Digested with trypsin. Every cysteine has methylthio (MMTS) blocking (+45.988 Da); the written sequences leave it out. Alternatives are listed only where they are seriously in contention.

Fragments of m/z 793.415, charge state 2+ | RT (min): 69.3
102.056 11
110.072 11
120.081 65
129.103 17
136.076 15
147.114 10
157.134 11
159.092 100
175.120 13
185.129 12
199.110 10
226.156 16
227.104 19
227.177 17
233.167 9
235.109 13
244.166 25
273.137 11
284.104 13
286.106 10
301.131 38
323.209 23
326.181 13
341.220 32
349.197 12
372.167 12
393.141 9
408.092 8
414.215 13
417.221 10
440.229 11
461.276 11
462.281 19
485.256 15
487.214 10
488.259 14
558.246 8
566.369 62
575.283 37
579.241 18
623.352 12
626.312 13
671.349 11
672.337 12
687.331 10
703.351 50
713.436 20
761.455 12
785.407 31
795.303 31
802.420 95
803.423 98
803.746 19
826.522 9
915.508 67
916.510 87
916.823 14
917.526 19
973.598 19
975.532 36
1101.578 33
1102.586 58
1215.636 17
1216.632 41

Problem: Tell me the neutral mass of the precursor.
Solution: Taking the proton mass 1.00728 off the m/z and then multiplying by 2 gives 1584.815 Da.

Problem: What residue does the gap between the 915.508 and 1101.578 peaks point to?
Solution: The residue mass of tryptophan (W) is 186.079, which matches the gap of 186.070.

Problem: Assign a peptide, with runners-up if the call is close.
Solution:
1. IAWNWIVQSANQR (secure, 99%)

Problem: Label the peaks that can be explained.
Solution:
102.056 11 unassigned
110.072 11 unassigned
120.081 65 unassigned
129.103 17 unassigned
136.076 15 unassigned
147.114 10 unassigned
157.134 11 a(2)
159.092 100 imm. W
175.120 13 y(1)
185.129 12 b(2)
199.110 10 unassigned
226.156 16 unassigned
227.104 19 unassigned
227.177 17 unassigned
233.167 9 unassigned
235.109 13 unassigned
244.166 25 unassigned
273.137 11 unassigned
284.104 13 unassigned
286.106 10 unassigned
301.131 38 unassigned
323.209 23 unassigned
326.181 13 unassigned
341.220 32 internal IVQ
349.197 12 unassigned
372.167 12 internal AWN
393.141 9 unassigned
408.092 8 unassigned
414.215 13 internal NWI
417.221 10 y(3)
440.229 11 unassigned
461.276 11 unassigned
462.281 19 unassigned
485.256 15 b(4)
487.214 10 internal WNW
488.259 14 y(4)
558.246 8 internal AWNW
566.369 62 unassigned
575.283 37 y(5)
579.241 18 unassigned
623.352 12 unassigned
626.312 13 unassigned
671.349 11 unassigned
672.337 12 unassigned
687.331 10 unassigned
703.351 50 y(6)
713.436 20 unassigned
761.455 12 unassigned
785.407 31 unassigned
795.303 31 unassigned
802.420 95 y(7)
803.423 98 y(7) 13C
803.746 19 unassigned
826.522 9 unassigned
915.508 67 y(8)
916.510 87 unassigned
916.823 14 unassigned
917.526 19 unassigned
973.598 19 unassigned
975.532 36 unassigned
1101.578 33 y(9)
1102.586 58 unassigned
1215.636 17 y(10)
1216.632 41 unassigned

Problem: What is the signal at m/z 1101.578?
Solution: m/z 1101.578 is due to y(9), that is, the last 9 residues (WIVQSANQR), charge 1+.

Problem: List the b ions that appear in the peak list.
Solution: b2 and b4.

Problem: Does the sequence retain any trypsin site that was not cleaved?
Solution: Count: 0.